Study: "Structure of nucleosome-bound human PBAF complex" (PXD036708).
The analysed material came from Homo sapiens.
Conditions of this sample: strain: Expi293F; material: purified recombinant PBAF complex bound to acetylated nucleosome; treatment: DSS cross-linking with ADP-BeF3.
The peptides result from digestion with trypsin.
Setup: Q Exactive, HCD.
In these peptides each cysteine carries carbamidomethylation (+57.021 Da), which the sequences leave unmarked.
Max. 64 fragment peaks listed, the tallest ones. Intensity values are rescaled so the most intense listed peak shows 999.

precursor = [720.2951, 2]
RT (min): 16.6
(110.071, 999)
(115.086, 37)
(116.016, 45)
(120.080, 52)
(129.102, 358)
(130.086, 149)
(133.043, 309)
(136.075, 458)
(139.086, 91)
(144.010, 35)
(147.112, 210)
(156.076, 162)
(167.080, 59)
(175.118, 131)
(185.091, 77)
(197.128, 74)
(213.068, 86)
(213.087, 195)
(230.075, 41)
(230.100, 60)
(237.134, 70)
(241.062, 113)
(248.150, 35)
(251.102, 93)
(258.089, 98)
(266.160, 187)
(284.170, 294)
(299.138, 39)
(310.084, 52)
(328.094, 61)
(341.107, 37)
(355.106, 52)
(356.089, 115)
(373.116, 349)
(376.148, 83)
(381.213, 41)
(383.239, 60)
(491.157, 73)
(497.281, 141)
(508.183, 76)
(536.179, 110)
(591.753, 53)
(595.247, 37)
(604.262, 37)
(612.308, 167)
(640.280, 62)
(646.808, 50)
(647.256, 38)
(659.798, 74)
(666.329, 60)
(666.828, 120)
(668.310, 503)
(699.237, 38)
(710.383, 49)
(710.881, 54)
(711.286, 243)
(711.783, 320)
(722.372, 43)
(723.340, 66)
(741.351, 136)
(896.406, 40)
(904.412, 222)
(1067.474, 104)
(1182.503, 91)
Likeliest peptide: CPDYYEN[+0.9840]NVHK
Confidence in the match: 95%
Molecular formula: C62H86N16O22S | Calculated monoisotopic mass: 1438.5823 Da | Error: -4.6 ppm | Bonds covered: 10 of 10 | Source protein: Actin-related protein 5 (ACTR5, Q9H9F9) | Protein positions: 265-275 | Neutral mass: 1438.576 Da | Order taken from the database: none
Matched peaks: H immonium (110.071) | y1-H2O (129.102) | y1-NH3 (130.086) | a1 (133.043) | Y immonium (136.075) | y1 (147.112) | internal-PD-CO (185.091) | internal-PD (213.087) | internal-N[+0.9840]N (230.075) | internal-VH (237.134) | b2 (258.089) | y2-H2O (266.160) | y2 (284.170) | b3-H2O (355.106) | b3 (373.116) | internal-PDY (376.148) | y3 (383.239) | y4 (497.281) | a4 (508.183) | b4 (536.179) | y9++ (591.753) | y5 (612.308) | y10++ (640.280) | b5 (699.237) | precursor-H2O++ (711.286) | precursor-NH3++ (711.783) | y6-H2O (723.340) | y6 (741.351) | y7 (904.412) | y8 (1067.474) | y9 (1182.503)